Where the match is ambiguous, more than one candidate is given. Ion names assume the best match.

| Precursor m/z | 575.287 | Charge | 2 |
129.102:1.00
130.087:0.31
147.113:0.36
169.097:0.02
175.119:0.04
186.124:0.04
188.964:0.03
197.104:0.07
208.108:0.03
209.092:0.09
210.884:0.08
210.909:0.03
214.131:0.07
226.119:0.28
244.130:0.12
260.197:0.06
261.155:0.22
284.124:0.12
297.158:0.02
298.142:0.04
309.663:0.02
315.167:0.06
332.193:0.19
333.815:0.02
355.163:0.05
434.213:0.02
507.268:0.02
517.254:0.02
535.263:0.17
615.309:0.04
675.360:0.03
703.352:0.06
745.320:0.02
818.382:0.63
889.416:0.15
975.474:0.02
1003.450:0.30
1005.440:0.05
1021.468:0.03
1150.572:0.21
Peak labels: 129.10 [y1-H2O+] | 130.09 [y1-NH3+] | 147.11 [y1+] | 169.10 [int(PA)] | 197.10 [b2-NH3+] | 214.13 [b2+] | 244.13 [y2-NH3+] | 261.16 [y2+] | 284.12 [int(PAD)] | 315.17 [y3-NH3+] | 332.19 [y3+] | 355.16 [int(PADA)] | 434.21 [b4+] | 507.27 [a5+] | 517.25 [b5-H2O+] | 535.26 [b5+] | 615.31 [y6+] | 675.36 [a7+] | 703.35 [b7+] | 818.38 [b8+] | 889.42 [b9+] | 1003.45 [b10+]
ID: GRGYTPADANK - 99%
PTMs: none; Elemental formula: C48H76N16O17; Calculated monoisotopic mass: 1148.5574 Da; Bond coverage: 7 of 10; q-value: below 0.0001; Protein match: DNA-directed RNA polymerase subunit alpha (rpoA, P20429); Position in protein: 145-155; Taxon: Bacillus subtilis; Residues whose order the peaks leave open: G1-R2, G3-Y4, P6-A7

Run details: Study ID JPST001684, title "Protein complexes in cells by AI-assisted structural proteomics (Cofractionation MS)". The sample analysed here came from Bacillus subtilis subsp. subtilis str. 168. The study maps protein–protein interactions in Bacillus subtilis by combining in-cell crosslinking MS, co-fractionation MS and AlphaFold-Multimer structure prediction. In this co-fractionation dataset, lysates of cells crosslinked in vivo with DSSO and of untreated cells (three replicates each) were separated by size exclusion chromatography and fractions analysed by label-free LC-MS/MS to compare co-elution profiles. The protein sample was treated with trypsin for digestion. These spectra were measured on Q Exactive.